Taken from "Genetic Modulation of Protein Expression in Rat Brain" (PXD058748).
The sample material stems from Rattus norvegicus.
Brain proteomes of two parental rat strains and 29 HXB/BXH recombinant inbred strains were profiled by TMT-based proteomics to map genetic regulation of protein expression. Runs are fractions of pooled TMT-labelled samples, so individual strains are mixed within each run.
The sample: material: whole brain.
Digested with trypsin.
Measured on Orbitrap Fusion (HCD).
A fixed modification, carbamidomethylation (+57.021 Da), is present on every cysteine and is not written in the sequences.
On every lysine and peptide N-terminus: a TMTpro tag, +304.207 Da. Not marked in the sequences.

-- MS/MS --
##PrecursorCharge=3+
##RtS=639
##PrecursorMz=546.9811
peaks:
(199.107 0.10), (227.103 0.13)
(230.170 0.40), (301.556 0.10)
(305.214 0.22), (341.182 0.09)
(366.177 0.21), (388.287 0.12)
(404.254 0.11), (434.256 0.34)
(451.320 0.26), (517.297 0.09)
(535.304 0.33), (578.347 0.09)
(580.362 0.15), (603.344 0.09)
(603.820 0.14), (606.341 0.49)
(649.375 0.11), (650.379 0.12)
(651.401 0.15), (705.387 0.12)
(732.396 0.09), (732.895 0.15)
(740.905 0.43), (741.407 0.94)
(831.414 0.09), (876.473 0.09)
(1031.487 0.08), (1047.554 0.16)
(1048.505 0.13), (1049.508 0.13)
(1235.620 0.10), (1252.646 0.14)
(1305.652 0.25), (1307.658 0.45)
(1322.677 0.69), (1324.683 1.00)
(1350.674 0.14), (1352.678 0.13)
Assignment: ETAPERAEK - confident
Molecular formula: C58[13C]14H121N15[15N]4O23; Monoisotopic mass: 1637.9234 Da; Precursor mass error: -1.2 ppm; Matched intensity: 25%; Backbone bonds with an ion: 7 of 8; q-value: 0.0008; Protein: Microtubule-associated protein 2 (Map2, P15146); Residues: 1012-1020; Order taken from the database: P4-E5
Explained peaks: intact tag (305.214), y4(2+) (404.254), b1 (434.256), y1 (451.320), y6(2+) (517.297), b2 (535.304), a3 (578.347), y2 (580.362), y8(2+) (603.344), b3 (606.341), y3 (651.401)